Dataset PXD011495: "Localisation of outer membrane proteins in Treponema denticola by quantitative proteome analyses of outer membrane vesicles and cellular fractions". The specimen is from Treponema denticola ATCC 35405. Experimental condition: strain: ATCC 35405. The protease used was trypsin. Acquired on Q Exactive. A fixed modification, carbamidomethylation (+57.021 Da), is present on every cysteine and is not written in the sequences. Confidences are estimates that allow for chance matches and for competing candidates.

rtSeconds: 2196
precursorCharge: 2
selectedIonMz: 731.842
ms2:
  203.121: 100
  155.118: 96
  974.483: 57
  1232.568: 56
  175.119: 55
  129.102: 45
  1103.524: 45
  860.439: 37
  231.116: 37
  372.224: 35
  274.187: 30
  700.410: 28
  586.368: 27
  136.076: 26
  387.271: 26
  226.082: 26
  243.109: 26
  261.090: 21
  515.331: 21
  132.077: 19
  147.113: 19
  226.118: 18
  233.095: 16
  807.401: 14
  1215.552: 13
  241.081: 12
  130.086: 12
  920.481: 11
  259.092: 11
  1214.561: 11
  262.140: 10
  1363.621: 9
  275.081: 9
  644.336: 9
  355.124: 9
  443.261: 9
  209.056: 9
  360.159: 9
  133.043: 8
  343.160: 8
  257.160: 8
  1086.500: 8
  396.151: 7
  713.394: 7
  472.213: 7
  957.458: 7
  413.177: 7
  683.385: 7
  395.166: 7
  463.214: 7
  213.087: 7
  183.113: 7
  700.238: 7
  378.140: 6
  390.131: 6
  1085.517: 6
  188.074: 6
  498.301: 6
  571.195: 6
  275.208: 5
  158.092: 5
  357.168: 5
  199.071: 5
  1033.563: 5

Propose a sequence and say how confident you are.
VMEENCNAQIVR 99%

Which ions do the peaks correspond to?
203.121	a2
974.483	y8
1232.568	y10
175.119	y1
1103.524	y9
860.439	y7
231.116	b2
274.187	y2
700.410	y6
586.368	y5
387.271	y3
261.090	internal-ME
515.331	y4
233.095	internal-ME-CO
1215.552	y10-NH3
241.081	internal-EE-H2O
259.092	internal-EE
1214.561	y10-H2O
1363.621	y11
275.081	internal-NC
360.159	b3
133.043	imm. C(cam)
257.160	y2-NH3
1086.500	y9-NH3
957.458	y8-NH3
683.385	y6-NH3
390.131	internal-MEE
1085.517	y9-H2O
498.301	y4-NH3
158.092	y1-NH3
Further peaks fit a co-eluting peptide: NQSTIIYSNAPQK, 2+, precursor 732.38. Ions: y1 147.113, b2 243.109, y3 372.224, y4 443.261, y6 644.336, y7 807.401, y8 920.481, y9 1033.563